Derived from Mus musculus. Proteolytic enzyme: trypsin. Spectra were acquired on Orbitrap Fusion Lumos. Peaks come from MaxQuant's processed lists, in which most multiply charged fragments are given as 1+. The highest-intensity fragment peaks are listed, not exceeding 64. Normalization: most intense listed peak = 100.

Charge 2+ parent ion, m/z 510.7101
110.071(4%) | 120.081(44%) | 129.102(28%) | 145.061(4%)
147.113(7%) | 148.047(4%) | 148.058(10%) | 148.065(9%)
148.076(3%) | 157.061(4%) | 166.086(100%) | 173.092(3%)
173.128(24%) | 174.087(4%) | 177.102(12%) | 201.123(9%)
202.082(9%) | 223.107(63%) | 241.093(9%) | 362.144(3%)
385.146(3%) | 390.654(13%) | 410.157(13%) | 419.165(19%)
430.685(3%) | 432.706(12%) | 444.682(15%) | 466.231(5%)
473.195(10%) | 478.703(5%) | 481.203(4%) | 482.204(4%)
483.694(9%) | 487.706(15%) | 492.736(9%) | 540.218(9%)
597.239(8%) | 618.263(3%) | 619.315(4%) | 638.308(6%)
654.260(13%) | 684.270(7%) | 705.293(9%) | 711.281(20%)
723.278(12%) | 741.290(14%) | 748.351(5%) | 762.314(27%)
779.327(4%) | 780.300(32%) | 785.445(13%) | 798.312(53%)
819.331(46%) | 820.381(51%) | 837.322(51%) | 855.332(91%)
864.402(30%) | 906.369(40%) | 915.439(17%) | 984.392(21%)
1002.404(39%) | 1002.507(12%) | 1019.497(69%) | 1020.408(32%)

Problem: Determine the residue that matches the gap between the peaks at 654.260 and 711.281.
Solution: The peaks are 57.021 apart, matching glycine (G) with residue mass 57.021.

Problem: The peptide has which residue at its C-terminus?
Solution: Phenylalanine, i.e. F.

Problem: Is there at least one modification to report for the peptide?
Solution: No.

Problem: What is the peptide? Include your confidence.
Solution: GGSGGSHGGGSGF (almost certain, 99%)

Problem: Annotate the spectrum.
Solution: {"y_1": 166.09, "y_2": 223.11, "y_6": 481.20, "y_7": 618.26, "y_8": 705.29, "y_9": 762.31, "y_10": 819.33, "y_11": 906.37, "y_12^2": 482.20, "b_3": 202.08, "b_7": 540.22, "b_8": 597.24, "b_9": 654.26, "b_10": 711.28, "b_11": 798.31, "b_12": 855.33, "y_1-H2O": 148.08, "y_11-H2O^2": 444.68, "y_12-H2O^2": 473.20, "b_4-H2O": 241.09, "b_6-H2O": 385.15, "b_11-H2O": 780.30, "b_11-H2O^2": 390.65, "b_12-H2O": 837.32, "b_12-H2O^2": 419.17, "a_3": 174.09, "precursor": 1020.41, "GS internal": 145.06, "imm H": 110.07, "imm F": 120.08}

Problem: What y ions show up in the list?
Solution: y1, y2, y6, y7, y8, y9, y10, y11 and y12.

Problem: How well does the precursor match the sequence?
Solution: Calculated m/z 510.7101 implies an error of 0.0 ppm.

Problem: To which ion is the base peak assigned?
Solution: The ion observed at m/z 166.086 is y_1. It represents the last residue (F), charge 1+.